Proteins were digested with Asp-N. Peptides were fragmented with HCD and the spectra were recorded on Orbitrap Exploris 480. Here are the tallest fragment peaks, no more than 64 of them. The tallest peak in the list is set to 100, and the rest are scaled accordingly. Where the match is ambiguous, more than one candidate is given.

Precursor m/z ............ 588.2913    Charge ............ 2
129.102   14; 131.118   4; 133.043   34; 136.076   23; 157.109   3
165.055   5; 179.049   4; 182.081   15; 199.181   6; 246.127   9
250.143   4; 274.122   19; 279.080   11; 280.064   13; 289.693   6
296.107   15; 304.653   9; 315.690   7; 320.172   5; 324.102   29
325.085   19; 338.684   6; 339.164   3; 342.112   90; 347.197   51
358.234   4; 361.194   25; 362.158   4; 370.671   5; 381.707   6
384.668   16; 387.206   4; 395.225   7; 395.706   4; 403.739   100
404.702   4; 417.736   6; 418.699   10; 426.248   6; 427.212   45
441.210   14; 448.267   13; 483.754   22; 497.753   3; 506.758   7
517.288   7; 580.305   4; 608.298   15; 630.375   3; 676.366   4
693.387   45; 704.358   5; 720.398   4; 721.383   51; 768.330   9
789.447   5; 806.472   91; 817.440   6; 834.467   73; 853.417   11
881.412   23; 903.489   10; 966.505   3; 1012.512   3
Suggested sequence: RYKC[Carbamidomethyl]LIC[Carbamidomethyl]Y
Match confidence: 99%
PTMs: carbamidomethylation on C4 and carbamidomethylation on C7
Monoisotopic mass: 1174.5627 Da
Error: +4.5 ppm
Bonds covered: 6 of 7
Precursor neutral mass: 1174.568 Da
Fragment ions: C(cam) immonium (133.043); Y immonium (136.076); y1 (182.081); b4 2+ (304.653); b2 (320.172); y2-H2O (324.102); y2 (342.112); b5 2+ (361.194); int C[Carbamidomethyl]LI (387.206); b6 2+ (417.736); b3 (448.267); b7 2+ (497.753); a4 (580.305); b4 (608.298); a5 (693.387); b5-NH3 (704.358); b5 (721.383); a6 (806.472); b6-NH3 (817.440); b6 (834.467)